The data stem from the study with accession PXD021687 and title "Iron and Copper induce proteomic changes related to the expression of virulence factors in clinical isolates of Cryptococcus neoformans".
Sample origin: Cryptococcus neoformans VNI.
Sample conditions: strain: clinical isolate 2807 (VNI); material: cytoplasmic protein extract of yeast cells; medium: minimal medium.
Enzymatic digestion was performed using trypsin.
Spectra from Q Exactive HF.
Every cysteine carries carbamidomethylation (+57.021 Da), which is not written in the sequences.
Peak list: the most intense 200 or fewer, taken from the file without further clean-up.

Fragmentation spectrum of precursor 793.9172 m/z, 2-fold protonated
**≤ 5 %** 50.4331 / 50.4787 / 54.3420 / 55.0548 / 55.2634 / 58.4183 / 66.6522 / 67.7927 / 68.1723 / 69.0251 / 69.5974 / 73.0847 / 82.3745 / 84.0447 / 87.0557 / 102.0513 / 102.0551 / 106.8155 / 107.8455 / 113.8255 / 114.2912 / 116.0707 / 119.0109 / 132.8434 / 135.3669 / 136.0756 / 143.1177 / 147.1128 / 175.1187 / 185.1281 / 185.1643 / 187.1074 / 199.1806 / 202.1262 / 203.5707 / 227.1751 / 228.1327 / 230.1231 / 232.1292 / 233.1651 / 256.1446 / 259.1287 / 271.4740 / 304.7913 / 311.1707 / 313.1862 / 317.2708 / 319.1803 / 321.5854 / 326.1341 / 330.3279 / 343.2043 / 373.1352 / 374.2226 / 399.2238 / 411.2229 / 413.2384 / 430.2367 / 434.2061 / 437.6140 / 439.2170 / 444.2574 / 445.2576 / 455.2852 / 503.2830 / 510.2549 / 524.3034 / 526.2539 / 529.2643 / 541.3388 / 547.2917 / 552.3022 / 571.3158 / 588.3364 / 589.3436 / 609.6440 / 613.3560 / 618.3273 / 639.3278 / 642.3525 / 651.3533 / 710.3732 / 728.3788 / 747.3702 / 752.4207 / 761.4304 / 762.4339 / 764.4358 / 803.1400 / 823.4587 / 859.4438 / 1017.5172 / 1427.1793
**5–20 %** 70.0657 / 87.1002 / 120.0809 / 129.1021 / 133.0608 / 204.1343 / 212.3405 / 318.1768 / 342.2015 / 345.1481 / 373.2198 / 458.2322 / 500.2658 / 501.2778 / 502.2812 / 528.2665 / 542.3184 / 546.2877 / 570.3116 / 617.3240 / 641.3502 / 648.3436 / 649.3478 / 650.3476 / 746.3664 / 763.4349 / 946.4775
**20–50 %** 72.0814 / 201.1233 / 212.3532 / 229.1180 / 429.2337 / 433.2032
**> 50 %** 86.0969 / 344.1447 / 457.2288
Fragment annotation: 147.11 y(1); 204.13 y(2); 318.18 y(3); 433.20 y(4); 546.29 y(5); 617.32 y(6); 746.37 y(7); 859.44 y(8); 946.48 y(9); 1017.52 y(10); 229.12 b(2); 344.14 b(3); 457.23 b(4); 570.31 b(5); 641.35 b(6); 728.38 b(7); 129.10 y(1)-H2O; 187.11 y(2)-NH3; 326.13 b(3)-H2O; 439.22 b(4)-H2O; 552.30 b(5)-H2O; 710.37 b(7)-H2O; 823.46 b(8)-H2O; 201.12 a(2); 429.23 a(4); 542.32 a(5); 613.36 a(6); 185.13 internal LA; 199.18 internal IL-CO; 227.18 internal IL; 342.20 internal LDI; 413.24 internal DILA; 455.29 internal LDIL; 84.04 immonium E-H2O; 86.10 immonium L/I; 87.06 immonium N; 102.06 immonium E; 87.10 immonium L/I iso1; 202.13 a(2) iso1; 230.12 b(2) iso1; 319.18 y(3) iso1; 343.20 internal LDI iso1; 345.15 b(3) iso1; 430.24 a(4) iso1; 434.21 y(4) iso1; 458.23 b(4) iso1; 547.29 y(5) iso1; 571.32 b(5) iso1; 618.33 y(6) iso1; 642.35 b(6) iso1; 747.37 y(7) iso1
Proposed peptide: DLDILASLEALDNGK (confidence 99%)
Mods: none | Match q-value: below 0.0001 | From protein: Aldehyde dehydrogenase (NAD ) (CNAG_06628, J9VNW2) | Location: 101-115 | Taxon: Cryptococcus neoformans | Neutral mass: 1585.820 Da | Order not fixed by the main ion series: D1-L2